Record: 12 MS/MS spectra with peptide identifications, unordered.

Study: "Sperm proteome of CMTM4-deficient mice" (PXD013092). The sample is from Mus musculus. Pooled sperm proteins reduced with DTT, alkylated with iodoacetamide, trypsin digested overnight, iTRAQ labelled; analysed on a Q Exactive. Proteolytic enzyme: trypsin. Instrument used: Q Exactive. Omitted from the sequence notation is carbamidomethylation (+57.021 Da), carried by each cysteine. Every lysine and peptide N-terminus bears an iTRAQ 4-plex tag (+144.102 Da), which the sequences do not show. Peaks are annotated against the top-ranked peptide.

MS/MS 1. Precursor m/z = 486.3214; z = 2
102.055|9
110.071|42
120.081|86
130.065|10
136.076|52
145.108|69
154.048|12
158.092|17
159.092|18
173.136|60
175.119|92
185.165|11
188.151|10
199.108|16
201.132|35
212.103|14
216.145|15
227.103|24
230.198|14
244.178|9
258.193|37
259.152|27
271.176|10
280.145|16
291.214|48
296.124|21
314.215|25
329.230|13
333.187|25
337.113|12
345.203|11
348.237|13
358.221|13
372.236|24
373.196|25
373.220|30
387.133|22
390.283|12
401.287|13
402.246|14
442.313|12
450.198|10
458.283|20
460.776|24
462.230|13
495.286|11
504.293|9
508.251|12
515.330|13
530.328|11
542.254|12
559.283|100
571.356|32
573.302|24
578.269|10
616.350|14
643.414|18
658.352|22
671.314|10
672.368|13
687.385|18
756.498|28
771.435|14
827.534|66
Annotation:
175.12: y1 +R
401.29: y3 +LL
530.33: y4 +E
643.41: y5 +L
756.50: y6 +L
216.15: b1 +A
329.23: b2 +L
442.31: b3 +L
571.36: b4 +E
158.09: y1-NH3
271.18: y2-NH3
188.15: a1
102.06: immonium E
145.11: cleaved tag
Candidates, best first: {"ALLELLR": "highly likely, 95%"}
Mods: only the fixed ones
Error: -1.5 ppm
Backbone bonds with an ion: 5 of 6

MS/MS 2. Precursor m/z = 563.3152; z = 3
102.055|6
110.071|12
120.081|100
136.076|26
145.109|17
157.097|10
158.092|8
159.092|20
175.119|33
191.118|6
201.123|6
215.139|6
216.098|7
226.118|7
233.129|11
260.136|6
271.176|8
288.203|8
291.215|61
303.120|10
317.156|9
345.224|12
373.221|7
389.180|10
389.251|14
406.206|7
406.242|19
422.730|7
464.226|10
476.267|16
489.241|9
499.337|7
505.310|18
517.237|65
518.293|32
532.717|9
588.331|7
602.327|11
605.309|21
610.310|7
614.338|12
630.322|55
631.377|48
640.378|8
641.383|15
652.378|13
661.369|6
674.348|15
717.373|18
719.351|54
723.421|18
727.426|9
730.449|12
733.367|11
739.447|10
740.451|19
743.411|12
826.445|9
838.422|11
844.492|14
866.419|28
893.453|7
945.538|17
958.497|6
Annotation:
175.12: y1 +R
288.20: y2 +L
389.25: y3 +T
518.29: y4 +E
631.38: y5 +L
730.45: y6 +V
844.49: y7 +N
945.54: y8 +T
260.14: b1 +D
389.18: b2 +E
517.24: b3 +Q
630.32: b4 +L
743.41: b5 +L
958.50: b7 +TN
158.09: y1-NH3
271.18: y2-NH3
641.38: y11-H2O 2+
826.45: b6-H2O
489.24: a3
602.33: a4
102.06: immonium E
145.11: cleaved tag
Candidates, best first: {"DEQLLTNVLETLR": "almost certain, 99%"}
Mods: only the fixed ones
Error: -2.1 ppm
Backbone bonds with an ion: 12 of 12
Protein match: Cleavage and polyadenylation specificity factor subunit 2 (Cpsf2, O35218)

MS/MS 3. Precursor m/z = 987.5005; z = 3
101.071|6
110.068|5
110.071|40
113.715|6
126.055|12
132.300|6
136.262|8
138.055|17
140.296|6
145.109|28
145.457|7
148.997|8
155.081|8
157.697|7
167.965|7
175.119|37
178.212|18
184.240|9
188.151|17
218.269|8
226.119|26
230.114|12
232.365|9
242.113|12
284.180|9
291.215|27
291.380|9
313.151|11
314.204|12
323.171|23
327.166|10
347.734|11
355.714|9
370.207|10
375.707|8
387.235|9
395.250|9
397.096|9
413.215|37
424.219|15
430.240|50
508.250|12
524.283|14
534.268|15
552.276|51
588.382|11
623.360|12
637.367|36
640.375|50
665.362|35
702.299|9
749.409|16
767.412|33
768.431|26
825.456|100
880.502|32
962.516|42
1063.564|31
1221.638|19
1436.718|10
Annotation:
175.12: y1 +R
430.24: y4 +PGT
640.38: y6 +PL
768.43: y8 +GA
825.46: y9 +G
962.52: y10 +H
1063.56: y11 +T
1221.64: y13 +SA
1436.72: y16 +GSA
767.41: b6
880.50: b7 +L
413.22: y4-NH3
749.41: b6-H2O
188.15: a1
155.08: int PG
226.12: int PQ
230.11: int QT
242.11: int PSG
313.15: int PSGA
323.17: int PPQ
327.17: int PQT
424.22: int PPQT
552.28: int PPQTQ
665.36: int PPQTQL
101.07: immonium Q
110.07: immonium H
145.11: cleaved tag
Candidates, best first: {"APPQTQLPSGASSGTGSASATHGGAPLPGTR": "highly likely, 90%"}
Mods: only the fixed ones
Error: -2.5 ppm
Backbone bonds with an ion: 11 of 30
Protein match: Large proline-rich protein BAG6 (Bag6, Q9Z1R2)

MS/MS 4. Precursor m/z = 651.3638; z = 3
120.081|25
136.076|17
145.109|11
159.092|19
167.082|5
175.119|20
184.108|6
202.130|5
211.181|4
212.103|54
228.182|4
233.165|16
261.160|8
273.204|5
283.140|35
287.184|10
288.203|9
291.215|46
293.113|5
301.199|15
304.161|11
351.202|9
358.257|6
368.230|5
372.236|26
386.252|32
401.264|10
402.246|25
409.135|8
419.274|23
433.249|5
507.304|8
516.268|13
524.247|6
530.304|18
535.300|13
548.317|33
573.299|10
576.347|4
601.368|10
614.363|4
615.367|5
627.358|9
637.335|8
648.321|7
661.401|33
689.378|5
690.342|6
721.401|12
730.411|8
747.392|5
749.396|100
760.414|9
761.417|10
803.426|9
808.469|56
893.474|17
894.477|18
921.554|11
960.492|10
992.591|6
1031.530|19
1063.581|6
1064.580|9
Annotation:
291.22: y1 +K
419.27: y2 +Q
548.32: y3 +E
661.40: y4 +L
808.47: y5 +F
921.55: y6 +I
992.59: y7 +A
202.13: b1 +G
301.20: b2 +V
372.24: b3 +A
535.30: b4 +Y
749.40: b6 +DV
960.49: b8 +PN
1031.53: b9 +A
401.26: y2-H2O
402.25: y2-NH3
530.30: y3-H2O
273.20: a2
507.30: a4
721.40: a6
184.11: int PN-CO
212.10: int PN
233.17: int IF-CO
261.16: int IF
283.14: int PNA
120.08: immonium F
136.08: immonium Y
145.11: cleaved tag
Candidates, best first: {"GVAYDVPNAIFLEQK": "almost certain, 99%"}
Mods: only the fixed ones
Error: +1.9 ppm
Backbone bonds with an ion: 12 of 14
Protein match: Lanosterol 14-alpha demethylase (Cyp51a1, Q8K0C4)

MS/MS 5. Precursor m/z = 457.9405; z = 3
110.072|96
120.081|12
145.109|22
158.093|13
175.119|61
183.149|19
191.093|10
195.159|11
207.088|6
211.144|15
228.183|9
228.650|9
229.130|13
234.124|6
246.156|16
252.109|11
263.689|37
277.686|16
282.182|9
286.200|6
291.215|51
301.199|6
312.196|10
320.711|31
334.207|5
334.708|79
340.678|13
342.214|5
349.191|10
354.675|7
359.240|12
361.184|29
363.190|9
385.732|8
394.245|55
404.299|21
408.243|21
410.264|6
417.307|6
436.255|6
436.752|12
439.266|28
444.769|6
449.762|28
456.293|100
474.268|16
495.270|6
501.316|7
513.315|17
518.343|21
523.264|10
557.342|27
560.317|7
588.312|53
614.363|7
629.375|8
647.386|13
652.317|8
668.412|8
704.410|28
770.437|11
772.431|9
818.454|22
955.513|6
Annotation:
175.12: y1 +R
246.16: y2 +A
359.24: y3 +L
456.29: y4 +P
228.65: y4 2+
557.34: y5 +T
704.41: y6 +F
818.45: y7 +N
955.51: y8 +H
417.31: b1 +K
277.69: b2 2+ +H
668.41: b3 +N
334.71: b3 2+
408.24: b4 2+ +F
158.09: y1-NH3
229.13: y2-NH3
342.21: y3-NH3
439.27: y4-NH3
449.76: b5-H2O 2+
183.15: int PL-CO
211.14: int PL
252.11: int HN
282.18: int PLA
110.07: immonium H
120.08: immonium F
145.11: cleaved tag
Candidates, best first: {"KHNFTPLAR": "almost certain, 99%"}
Mods: only the fixed ones
Error: -2.2 ppm
Backbone bonds with an ion: 8 of 8
Protein match: 3-ketoacyl-CoA thiolase, mitochondrial (Acaa2, Q8BWT1)

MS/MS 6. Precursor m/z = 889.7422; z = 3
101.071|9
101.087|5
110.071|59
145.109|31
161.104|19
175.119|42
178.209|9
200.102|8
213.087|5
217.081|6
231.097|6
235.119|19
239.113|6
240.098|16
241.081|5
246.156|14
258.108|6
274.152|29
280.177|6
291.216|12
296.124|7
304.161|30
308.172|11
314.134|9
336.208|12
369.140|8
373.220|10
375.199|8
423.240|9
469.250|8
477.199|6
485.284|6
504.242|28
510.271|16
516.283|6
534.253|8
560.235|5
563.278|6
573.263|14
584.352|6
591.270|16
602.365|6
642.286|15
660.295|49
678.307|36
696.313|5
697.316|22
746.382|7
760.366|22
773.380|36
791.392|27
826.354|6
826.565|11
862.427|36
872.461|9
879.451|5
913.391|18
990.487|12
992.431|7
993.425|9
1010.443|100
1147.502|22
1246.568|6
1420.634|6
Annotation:
175.12: y1 +R
304.16: y2 +E
534.25: y4 +TE
697.32: y5 +Y
826.35: y6 +E
913.39: y7 +S
1010.44: y8 +P
1147.50: y9 +H
1246.57: y10 +V
1420.63: y12 +SS
274.15: b1 +E
375.20: b2 +T
504.24: b3 +E
591.27: b4 +S
678.31: b5 +S
791.39: b6 +L
862.43: b7 +A
990.49: b8 +Q
992.43: y8-H2O
993.43: y8-NH3
573.26: b4-H2O
660.30: b5-H2O
773.38: b6-H2O
246.16: a1
563.28: a4
200.10: int AQ
213.09: int TE-H2O
217.08: int ES
231.10: int TE
235.12: int HP
240.10: int QE-H2O
258.11: int QE
296.12: int PSE-H2O
314.13: int PSE
477.20: int PSEY
101.07: immonium Q
110.07: immonium H
145.11: cleaved tag
Candidates, best first: {"ETESSLAQQESSVHPSEYTEER": "almost certain, 99%"}
Mods: only the fixed ones
Error: -0.7 ppm
Backbone bonds with an ion: 18 of 21
Protein match: Leucine rich repeat containing 37A (Lrrc37a, B1AWG4)

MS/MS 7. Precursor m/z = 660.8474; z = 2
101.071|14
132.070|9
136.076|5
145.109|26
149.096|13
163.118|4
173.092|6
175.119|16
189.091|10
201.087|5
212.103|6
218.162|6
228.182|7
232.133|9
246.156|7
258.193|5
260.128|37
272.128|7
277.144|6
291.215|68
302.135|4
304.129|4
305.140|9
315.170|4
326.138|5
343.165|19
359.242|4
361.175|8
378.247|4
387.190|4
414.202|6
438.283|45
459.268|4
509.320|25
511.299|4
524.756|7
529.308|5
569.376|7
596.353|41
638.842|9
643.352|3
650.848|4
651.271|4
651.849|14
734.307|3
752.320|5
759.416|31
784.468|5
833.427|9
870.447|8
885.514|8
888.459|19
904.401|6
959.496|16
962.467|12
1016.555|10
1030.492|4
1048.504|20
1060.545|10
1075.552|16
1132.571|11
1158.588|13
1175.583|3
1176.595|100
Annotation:
175.12: y1 +R
569.38: y5
784.47: y7 +NT
885.51: y8 +T
1016.56: y9 +M
305.14: b1 +C
651.27: b4 +MTN
752.32: b5 +T
734.31: b5-H2O
277.14: a1
651.85: parent-H2O 2+
145.11: cleaved tag
Candidates, best first: {"CMTNTPVVVR": "highly likely, 90%"}
Mods: only the fixed ones
Error: -0.7 ppm
Backbone bonds with an ion: 6 of 9

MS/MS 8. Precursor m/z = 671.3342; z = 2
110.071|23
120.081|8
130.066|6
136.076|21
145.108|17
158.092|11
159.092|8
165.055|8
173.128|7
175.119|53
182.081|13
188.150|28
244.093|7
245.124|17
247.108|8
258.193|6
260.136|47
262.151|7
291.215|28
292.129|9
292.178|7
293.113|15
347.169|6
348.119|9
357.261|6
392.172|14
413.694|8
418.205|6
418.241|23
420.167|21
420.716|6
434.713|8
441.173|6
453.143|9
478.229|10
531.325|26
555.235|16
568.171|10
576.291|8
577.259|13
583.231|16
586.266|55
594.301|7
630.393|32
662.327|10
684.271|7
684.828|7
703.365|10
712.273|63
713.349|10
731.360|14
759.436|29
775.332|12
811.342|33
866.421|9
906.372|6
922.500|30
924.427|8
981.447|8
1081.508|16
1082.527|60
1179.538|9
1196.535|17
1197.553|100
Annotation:
175.12: y1 +R
262.15: y2 +S
418.24: y4 +GV
531.33: y5 +L
630.39: y6 +V
759.44: y7 +E
922.50: y8 +Y
1082.53: y9 +C
260.14: b1 +D
420.17: b2 +C
583.23: b3 +Y
712.27: b4 +E
811.34: b5 +V
924.43: b6 +L
981.45: b7 +G
158.09: y1-NH3
245.12: y2-NH3
392.17: a2
555.24: a3
662.33: parent-H2O 2+
293.11: int YE
453.14: int CYE
136.08: immonium Y
145.11: cleaved tag
Candidates, best first: {"DCYEVLGVSR": "almost certain, 99%"}
Mods: only the fixed ones
Error: +1.6 ppm
Backbone bonds with an ion: 9 of 9
Protein match: DnaJ homolog subfamily C member 25 (Dnajc25, A2ALW5)

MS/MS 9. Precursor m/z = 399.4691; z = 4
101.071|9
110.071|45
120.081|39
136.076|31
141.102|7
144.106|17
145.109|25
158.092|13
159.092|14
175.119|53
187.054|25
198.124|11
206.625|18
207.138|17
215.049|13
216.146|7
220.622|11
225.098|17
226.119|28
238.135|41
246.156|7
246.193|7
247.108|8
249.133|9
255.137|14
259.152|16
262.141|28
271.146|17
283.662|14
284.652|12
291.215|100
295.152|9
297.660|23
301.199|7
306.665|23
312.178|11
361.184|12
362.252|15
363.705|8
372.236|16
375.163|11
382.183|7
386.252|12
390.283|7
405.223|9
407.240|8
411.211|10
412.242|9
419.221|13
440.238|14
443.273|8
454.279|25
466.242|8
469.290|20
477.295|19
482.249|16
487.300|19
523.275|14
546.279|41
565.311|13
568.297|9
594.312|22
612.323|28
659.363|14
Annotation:
175.12: y1 +R
312.18: y2 +H
546.28: y4 +FS
659.36: y5 +L
216.15: b1 +A
440.24: b3 +SH
220.62: b3 2+
271.15: b4 2+ +T
612.32: b5 +A
306.67: b5 2+
419.22: b7 2+ +PQ
158.09: y1-NH3
295.15: y2-NH3
382.18: y3-NH3
523.28: b4-H2O
262.14: b4-H2O 2+
594.31: b5-H2O
297.66: b5-H2O 2+
412.24: a3
101.07: immonium Q
110.07: immonium H
120.08: immonium F
145.11: cleaved tag
Candidates, best first: {"ASHTAPQVLFSHR": "almost certain, 99%"}
Mods: only the fixed ones
Error: -1.5 ppm
Backbone bonds with an ion: 9 of 12
Protein match: Actin-related protein 2/3 complex subunit 2 (Arpc2, Q9CVB6)

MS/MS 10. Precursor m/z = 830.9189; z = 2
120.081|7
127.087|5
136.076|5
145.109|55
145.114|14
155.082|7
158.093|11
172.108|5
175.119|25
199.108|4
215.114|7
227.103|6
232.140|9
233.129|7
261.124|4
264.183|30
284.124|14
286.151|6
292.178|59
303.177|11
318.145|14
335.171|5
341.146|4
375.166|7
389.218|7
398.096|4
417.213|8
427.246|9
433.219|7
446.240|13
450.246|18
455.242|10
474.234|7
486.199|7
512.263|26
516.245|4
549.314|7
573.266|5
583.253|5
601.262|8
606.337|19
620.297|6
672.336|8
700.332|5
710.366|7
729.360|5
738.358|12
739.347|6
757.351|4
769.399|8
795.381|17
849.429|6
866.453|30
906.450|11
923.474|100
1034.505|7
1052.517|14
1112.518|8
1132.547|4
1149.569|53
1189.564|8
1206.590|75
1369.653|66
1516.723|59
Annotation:
175.12: y1 +R
232.14: y2 +G
303.18: y3 +A
450.25: y4 +F
549.31: y5 +V
606.34: y6 +G
769.40: y7 +Y
866.45: y8 +P
923.47: y9 +G
1052.52: y10 +E
1149.57: y11 +P
1206.59: y12 +G
1369.65: y13 +Y
292.18: b1 +F
455.24: b2 +Y
512.26: b3 +G
738.36: b5 +PE
795.38: b6 +G
1112.52: b9 +PYG
158.09: y1-NH3
215.11: y2-NH3
286.15: y3-NH3
433.22: y4-NH3
849.43: y8-NH3
906.45: y9-NH3
1034.51: y10-H2O
1132.55: y11-NH3
1189.56: y12-NH3
264.18: a1
427.25: a2
710.37: a5
127.09: int GP-CO
155.08: int GP
199.11: int PE-CO
227.10: int PE
233.13: int PY-CO
261.12: int PY
284.12: int GPE
318.15: int YGP
341.15: int GPEG
375.17: int GPYG
417.21: int PYGV
601.26: int PEGPYG
120.08: immonium F
136.08: immonium Y
145.11: cleaved tag
Candidates, best first: {"FYGPEGPYGVFAGR": "almost certain, 99%"}
Mods: only the fixed ones
Error: +3.9 ppm
Backbone bonds with an ion: 13 of 13
Protein match: Membrane-associated progesterone receptor component 1 (Pgrmc1, O55022)

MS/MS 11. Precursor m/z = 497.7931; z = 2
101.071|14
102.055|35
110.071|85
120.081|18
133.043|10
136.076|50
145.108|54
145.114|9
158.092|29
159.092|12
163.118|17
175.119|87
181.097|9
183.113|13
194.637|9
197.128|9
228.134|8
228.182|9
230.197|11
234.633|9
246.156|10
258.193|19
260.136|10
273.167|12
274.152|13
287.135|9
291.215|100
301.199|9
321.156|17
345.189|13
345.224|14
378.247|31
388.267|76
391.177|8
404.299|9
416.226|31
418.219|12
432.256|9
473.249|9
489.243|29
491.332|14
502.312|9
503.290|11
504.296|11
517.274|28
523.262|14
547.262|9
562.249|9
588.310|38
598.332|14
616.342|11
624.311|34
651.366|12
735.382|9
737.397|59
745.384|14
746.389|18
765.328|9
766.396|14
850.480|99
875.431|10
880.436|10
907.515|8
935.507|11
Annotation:
175.12: y1 +R
523.26: y4 +GQY
624.31: y5 +T
737.40: y6 +L
258.19: b1 +L
158.09: y1-NH3
321.16: y2-NH3
230.20: a1
287.14: int TGQ
101.07: immonium Q
136.08: immonium Y
145.11: cleaved tag
Candidates, best first: {"LLTGQYR": "almost certain, 98%"}
Mods: only the fixed ones
Error: -1.3 ppm
Backbone bonds with an ion: 4 of 6
Protein match: Signal recognition particle receptor subunit beta (Srprb, P47758)

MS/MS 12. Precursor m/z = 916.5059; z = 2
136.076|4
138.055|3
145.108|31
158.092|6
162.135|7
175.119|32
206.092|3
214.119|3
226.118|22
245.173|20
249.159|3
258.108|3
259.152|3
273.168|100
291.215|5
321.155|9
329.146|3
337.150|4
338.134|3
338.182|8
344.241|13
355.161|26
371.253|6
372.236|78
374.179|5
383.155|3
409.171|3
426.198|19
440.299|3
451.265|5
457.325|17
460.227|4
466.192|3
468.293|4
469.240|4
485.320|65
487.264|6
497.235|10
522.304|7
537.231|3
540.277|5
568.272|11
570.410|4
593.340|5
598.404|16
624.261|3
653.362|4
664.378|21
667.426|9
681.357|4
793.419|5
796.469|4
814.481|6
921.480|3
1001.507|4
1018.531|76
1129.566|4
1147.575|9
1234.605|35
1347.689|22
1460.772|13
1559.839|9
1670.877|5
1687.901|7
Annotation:
175.12: y1 +R
338.18: y2 +Y
451.27: y3 +L
522.30: y4 +A
593.34: y5 +A
664.38: y6 +A
793.42: y7 +E
921.48: y8 +Q
1018.53: y9 +P
1147.58: y10 +E
1234.61: y11 +S
1347.69: y12 +L
1460.77: y13 +L
1559.84: y14 +V
273.17: b1 +Q
372.24: b2 +V
485.32: b3 +L
598.40: b4 +L
814.48: b6 +SE
158.09: y1-NH3
321.16: y2-NH3
1001.51: y9-NH3
1129.57: y10-H2O
468.29: b3-NH3
667.43: b5-H2O
796.47: b6-H2O
245.17: a1
344.24: a2
457.33: a3
570.41: a4
214.12: int AAA
226.12: int PQ
258.11: int QE
329.15: int QEA
337.15: int EPQ-H2O
355.16: int EPQ
426.20: int PQEA
497.24: int PQEAA
568.27: int PQEAAA
136.08: immonium Y
145.11: cleaved tag
Candidates, best first: {"QVLLSEPQEAAALYR": "almost certain, 99%"}
Mods: only the fixed ones
Error: +0.6 ppm
Backbone bonds with an ion: 14 of 14
Protein match: Acylamino-acid-releasing enzyme (Apeh, Q8R146)